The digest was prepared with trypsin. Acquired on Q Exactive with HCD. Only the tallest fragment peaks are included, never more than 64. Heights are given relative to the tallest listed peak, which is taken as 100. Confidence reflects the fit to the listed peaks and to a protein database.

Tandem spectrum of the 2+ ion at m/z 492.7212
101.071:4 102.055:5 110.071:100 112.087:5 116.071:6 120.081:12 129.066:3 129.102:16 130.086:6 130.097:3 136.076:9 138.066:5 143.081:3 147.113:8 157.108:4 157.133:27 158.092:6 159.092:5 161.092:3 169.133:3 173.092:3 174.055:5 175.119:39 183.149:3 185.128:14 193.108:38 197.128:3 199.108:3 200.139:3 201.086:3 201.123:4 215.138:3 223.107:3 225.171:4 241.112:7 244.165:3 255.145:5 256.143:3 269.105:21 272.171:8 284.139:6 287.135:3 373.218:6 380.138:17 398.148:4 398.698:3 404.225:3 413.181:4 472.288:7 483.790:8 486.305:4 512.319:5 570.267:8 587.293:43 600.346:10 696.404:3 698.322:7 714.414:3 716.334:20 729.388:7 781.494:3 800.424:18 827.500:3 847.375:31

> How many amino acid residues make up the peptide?
It contains 7 residues.

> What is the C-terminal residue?
Arginine, R.

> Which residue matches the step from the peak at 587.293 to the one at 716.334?
A residue mass of 129.043, that of glutamate (E), matches the observed gap of 129.041.

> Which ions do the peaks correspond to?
[(175.119, "y1 +R"), (587.293, "y4 +PWE"), (716.334, "y5 +E"), (847.375, "y6 +M"), (269.105, "b2 +HM"), (398.148, "b3 +E"), (157.108, "y1-H2O"), (158.092, "y1-NH3"), (287.135, "y2-NH3"), (570.267, "y4-NH3"), (698.322, "y5-H2O"), (380.138, "b3-H2O"), (241.112, "a2"), (256.143, "internal PW-CO"), (284.139, "internal PW"), (413.181, "internal EPW"), (102.055, "imm E"), (110.071, "imm H"), (112.087, "imm R-NH3"), (159.092, "imm W")]

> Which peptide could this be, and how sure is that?
HMEPWER 99%

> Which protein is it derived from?
Pre-mRNA-splicing factor 38 (CG1622, Q8MR43), residues 72 to 78; it is shared, with other genes numbering 1.